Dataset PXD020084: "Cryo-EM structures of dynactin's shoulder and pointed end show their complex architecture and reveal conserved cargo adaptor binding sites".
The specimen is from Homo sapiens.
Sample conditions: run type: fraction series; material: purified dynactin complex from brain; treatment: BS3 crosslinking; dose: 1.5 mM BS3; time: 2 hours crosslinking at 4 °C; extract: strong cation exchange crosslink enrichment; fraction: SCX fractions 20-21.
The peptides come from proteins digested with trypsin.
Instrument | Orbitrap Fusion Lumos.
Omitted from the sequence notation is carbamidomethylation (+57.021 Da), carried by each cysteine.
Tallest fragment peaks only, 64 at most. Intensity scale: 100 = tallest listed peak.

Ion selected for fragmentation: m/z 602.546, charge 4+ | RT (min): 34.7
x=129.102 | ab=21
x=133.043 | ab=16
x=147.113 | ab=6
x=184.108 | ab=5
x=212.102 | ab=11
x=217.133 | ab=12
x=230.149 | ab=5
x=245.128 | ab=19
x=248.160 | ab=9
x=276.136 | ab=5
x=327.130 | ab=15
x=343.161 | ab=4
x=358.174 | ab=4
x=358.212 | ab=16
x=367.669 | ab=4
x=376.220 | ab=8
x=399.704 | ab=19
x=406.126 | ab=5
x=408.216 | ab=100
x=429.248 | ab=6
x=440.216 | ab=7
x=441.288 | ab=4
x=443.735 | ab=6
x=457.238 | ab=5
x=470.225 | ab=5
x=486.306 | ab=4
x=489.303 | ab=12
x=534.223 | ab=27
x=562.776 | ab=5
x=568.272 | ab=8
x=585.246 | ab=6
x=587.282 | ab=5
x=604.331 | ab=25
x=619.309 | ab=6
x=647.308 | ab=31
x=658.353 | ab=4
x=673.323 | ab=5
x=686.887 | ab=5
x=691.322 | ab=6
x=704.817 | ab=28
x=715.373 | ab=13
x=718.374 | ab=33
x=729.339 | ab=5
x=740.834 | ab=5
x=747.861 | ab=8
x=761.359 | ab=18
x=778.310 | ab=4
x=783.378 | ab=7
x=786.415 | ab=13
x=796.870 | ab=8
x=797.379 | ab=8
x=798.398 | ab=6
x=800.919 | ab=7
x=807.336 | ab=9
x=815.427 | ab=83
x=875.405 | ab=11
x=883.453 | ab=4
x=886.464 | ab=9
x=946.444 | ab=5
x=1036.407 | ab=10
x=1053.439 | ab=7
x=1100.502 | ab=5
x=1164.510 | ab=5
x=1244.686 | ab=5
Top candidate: KM(ox)EEICGGDKPFLAPNDLQTK (confidence 99%)
Modifications: oxidation on M2; Chemical formula: C103H167N27O35S2; Backbone bonds with an ion: 15 of 20; Measured neutral mass: 2406.155 Da
Peak identities: 129.10 = y1-H2O, 133.04 = Imm-C(cam), 147.11 = y1, 184.11 = PN-CO internal, 212.10 = PN internal, 217.13 = PF-CO internal, 230.15 = y2-H2O, 245.13 = PF internal, 248.16 = y2, 276.14 = b2, 327.13 = PND internal, 343.16 = NDL internal, 358.17 = GGDK internal, 358.21 = y3-H2O, 376.22 = y3, 399.70 = y7-NH3^2, 406.13 = M(ox)EE internal, 408.22 = y7^2, 429.25 = PFLA internal, 440.22 = PNDL internal, 443.74 = y8^2, 470.23 = b4-CH4SO, 486.31 = KPFL internal, 489.30 = y4, 534.22 = b4, 568.27 = PNDLQ internal, 604.33 = y5, 619.31 = a5, 647.31 = b5, 704.82 = b12^2, 718.37 = y6, 761.36 = b13^2, 796.87 = b14^2, 797.38 = b14^2 M+1, 798.40 = y7-NH3, 800.92 = y15^2, 807.34 = b6, 815.43 = y7, 886.46 = y8, 1036.41 = b9, 1100.50 = b10-CH4SO, 1164.51 = b10